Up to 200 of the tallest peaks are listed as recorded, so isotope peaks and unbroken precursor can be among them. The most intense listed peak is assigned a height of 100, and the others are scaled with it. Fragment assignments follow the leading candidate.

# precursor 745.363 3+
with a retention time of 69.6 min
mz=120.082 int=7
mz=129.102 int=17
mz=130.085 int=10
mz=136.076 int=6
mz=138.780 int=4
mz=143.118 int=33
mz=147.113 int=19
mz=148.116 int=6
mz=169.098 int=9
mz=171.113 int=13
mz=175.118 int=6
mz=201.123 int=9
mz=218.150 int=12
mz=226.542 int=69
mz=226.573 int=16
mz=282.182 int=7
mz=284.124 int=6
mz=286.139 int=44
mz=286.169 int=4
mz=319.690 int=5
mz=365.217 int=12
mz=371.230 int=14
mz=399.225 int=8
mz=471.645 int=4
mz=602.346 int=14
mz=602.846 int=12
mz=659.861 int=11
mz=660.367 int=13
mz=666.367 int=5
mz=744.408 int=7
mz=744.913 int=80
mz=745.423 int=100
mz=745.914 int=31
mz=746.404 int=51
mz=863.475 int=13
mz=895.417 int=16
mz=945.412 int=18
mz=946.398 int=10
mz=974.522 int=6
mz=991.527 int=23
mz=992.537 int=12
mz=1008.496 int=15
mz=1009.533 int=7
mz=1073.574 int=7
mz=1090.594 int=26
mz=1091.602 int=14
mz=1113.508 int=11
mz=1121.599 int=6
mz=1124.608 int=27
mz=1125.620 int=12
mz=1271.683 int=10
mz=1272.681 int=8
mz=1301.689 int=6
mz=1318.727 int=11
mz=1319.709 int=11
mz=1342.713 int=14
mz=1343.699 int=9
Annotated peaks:
* 175.118 = y1 +R
* 895.417 = y7
* 1008.496 = y8 +I
* 1121.599 = y9 +I
* 945.412 = b8
* 1113.508 = b10 +PA
* 1271.683 = y11-H2O
* 120.082 = imm. F
* 1272.681 = y11-H2O 13C
Candidate: LRDC(+57.02)DVGEPAIIDDEFITR
ID confidence: 0.90
Alternatives: -
PTMs: carbamidomethylation on C4; Formula: C95H152N26O34S; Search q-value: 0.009; Protein: Zn(2)-C6 fungal-type domain-containing protein (FOMPIDRAFT_132509, S8F8P0); Residues: 470-488; Observed mass: 2233.067 Da; Order taken from the database: L1-E8, P9-A10, D13-T18

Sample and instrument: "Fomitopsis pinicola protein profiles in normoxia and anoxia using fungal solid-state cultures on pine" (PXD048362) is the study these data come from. Species sampled: Fomitopsis pinicola. Shotgun proteomics compared the brown-rot fungus Fomitopsis pinicola grown in solid-state culture on pine wood under normoxia (air) and anoxia (nitrogen). The aim was to characterise the molecular changes, including wood-degrading enzymes, induced by each atmosphere. Digested with trypsin. The mass spectrometer was Orbitrap Exploris 480.